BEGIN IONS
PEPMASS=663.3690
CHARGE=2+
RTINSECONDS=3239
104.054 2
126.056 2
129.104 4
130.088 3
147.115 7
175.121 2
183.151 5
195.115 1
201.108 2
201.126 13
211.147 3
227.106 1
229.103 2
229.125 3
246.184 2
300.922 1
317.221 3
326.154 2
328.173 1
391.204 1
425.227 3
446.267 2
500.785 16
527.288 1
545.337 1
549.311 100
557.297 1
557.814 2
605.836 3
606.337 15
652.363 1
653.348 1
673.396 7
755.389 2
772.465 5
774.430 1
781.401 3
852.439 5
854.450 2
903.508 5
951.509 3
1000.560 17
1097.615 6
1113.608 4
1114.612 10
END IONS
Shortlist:
1. DLPPMVGAVEAVK - 0.99
Monoisotopic mass: 1324.7061 Da
Backbone bonds with an ion: 10 of 12
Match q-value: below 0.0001
Residues the ladder does not order: D1-L2, G7-A8
Peak labels: {"104.054": "Imm-M", "129.104": "y1-H2O", "130.088": "y1-NH3", "147.115": "y1", "183.151": "int. LP-CO", "195.115": "int. PP", "201.108": "int. PM-CO", "201.126": "a2", "211.147": "int. LP", "229.103": "int. PM", "246.184": "y2", "317.221": "y3", "328.173": "int. PMV", "425.227": "int. PPMV", "446.267": "y4", "500.785": "y10^2", "545.337": "y5", "549.311": "y11^2", "673.396": "y7", "772.465": "y8", "781.401": "b8", "903.508": "y9", "1000.560": "y10", "1097.615": "y11"}

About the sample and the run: The sample: material: bacterial cells; medium: meat simulation medium; time: exponential growth phase. Digested with trypsin. Run on Q Exactive HF-X, fragmented with HCD.